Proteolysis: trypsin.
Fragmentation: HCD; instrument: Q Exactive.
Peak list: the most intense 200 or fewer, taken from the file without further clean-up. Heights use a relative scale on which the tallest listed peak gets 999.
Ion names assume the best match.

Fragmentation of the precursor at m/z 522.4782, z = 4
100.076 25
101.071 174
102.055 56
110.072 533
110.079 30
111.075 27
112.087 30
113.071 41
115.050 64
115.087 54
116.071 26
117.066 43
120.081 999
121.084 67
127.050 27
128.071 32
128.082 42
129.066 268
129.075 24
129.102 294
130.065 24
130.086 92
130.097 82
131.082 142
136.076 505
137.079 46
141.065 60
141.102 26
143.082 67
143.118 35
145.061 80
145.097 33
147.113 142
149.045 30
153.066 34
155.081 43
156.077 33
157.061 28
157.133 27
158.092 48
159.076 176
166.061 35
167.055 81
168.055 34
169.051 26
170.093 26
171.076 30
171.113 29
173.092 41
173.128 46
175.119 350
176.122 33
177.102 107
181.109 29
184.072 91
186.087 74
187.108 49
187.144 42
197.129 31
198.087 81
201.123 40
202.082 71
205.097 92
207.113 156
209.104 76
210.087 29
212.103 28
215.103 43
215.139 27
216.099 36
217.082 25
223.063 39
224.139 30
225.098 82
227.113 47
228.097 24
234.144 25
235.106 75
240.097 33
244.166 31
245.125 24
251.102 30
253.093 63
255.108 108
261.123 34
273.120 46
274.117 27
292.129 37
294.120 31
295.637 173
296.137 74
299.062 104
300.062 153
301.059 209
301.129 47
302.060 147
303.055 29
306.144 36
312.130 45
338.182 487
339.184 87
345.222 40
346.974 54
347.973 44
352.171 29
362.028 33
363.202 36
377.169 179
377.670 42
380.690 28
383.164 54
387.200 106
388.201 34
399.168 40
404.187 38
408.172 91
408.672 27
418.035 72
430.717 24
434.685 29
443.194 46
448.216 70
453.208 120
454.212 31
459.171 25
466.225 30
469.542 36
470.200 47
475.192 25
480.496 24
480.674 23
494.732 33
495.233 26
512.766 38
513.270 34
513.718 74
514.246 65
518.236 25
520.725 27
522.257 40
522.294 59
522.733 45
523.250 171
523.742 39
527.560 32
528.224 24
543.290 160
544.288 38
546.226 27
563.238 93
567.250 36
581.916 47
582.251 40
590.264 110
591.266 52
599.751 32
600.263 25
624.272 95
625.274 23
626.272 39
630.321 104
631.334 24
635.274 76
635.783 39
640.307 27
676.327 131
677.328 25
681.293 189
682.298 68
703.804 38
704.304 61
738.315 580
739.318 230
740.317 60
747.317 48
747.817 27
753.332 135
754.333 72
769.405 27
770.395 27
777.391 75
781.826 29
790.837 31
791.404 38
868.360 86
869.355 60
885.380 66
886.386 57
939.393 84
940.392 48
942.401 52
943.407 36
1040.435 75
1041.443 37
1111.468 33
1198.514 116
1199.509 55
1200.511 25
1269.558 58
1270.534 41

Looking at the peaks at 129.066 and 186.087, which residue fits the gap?
The match is glycine (G): gap 57.021, residue mass 57.021.

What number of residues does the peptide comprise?
The peptide is 20 residues long.

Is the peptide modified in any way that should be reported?
No, none.

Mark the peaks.
175.119 [y1 +R] | 338.182 [y2 +Y] | 453.208 [y3 +D] | 590.264 [y4 +H] | 295.637 [y4^2+] | 753.332 [y5 +Y] | 377.169 [y5^2+] | 868.360 [y6 +D] | 434.685 [y6^2+] | 939.393 [y7 +A] | 470.200 [y7^2+] | 1040.435 [y8 +T] | 520.725 [y8^2+] | 1111.468 [y9 +A] | 1198.514 [y10 +S] | 599.751 [y10^2+] | 1269.558 [y11 +A] | 635.274 [y11^2+] | 703.804 [y12^2+ +H] | 469.542 [y12^3+] | 747.317 [y13^2+ +S] | 790.837 [y14^2+ +S] | 527.560 [y14^3+] | 581.916 [y15^3+ +Y] | 129.066 [b2 +AG] | 186.087 [b3 +G] | 273.120 [b4 +S] | 681.293 [b8] | 626.272 [y11-18^2+] | 738.315 [y13-18^2+] | 781.826 [y14-18^2+] | 942.401 [y17-18^2+] | 255.108 [b4-18] | 101.071 [a2] | 158.092 [a3] | 245.125 [a4] | 115.050 [internal-GG] | 117.066 [internal-GS-28] | 127.050 [internal-GS-18] | 131.082 [internal-SA-28] | 141.065 [internal-SA-18] | 145.061 [internal-GS] | 145.097 [internal-AT-28] | 155.081 [internal-AT-18] | 159.076 [internal-SA] | 173.092 [internal-AT] | 181.109 [internal-HA-28] | 184.072 [internal-GGS-18] | 198.087 [internal-GSA-18] | 202.082 [internal-GGS] | 207.113 [internal-AY-28] | 209.104 [internal-HA] | 216.099 [internal-GSA] | 225.098 [internal-SH] | 235.106 [internal-AY] | 251.102 [internal-YS] | 253.093 [internal-HD] | 294.120 [internal-SSH-18] | 296.137 [internal-SHA] | 301.129 [internal-YH] | 312.130 [internal-SSH] | 383.164 [internal-SSHA] | 475.192 [internal-YSSH] | 110.072 [imm H] | 112.087 [imm R-17] | 136.076 [imm Y] | 111.075 [imm H iso1] | 137.079 [imm Y iso1] | 176.122 [y1 iso1] | 339.184 [y2 iso1] | 377.670 [y5^2+ iso1] | 454.212 [y3 iso1] | 582.251 [y15^3+ iso1] | 591.266 [y4 iso1] | 682.298 [b8 iso1] | 704.304 [y12^2+ iso1] | 747.817 [y13^2+ iso1] | 754.333 [y5 iso1] | 940.392 [y7 iso1] | 1041.443 [y8 iso1] | 1199.509 [y10 iso1] | 1200.511 [y10 iso2]

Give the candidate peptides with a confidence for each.
1. AGGSAYSSHASATADYHDYR: confident

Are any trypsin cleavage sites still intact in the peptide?
No, none.

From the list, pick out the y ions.
y1, y2, y3, y4, y5, y6, y7, y8, y9, y10, y11, y12, y13, y14 and y15.

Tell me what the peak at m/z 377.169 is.
Ion y5^2+ is the peak at m/z 377.169: the last 5 residues (YHDYR), charge 2+.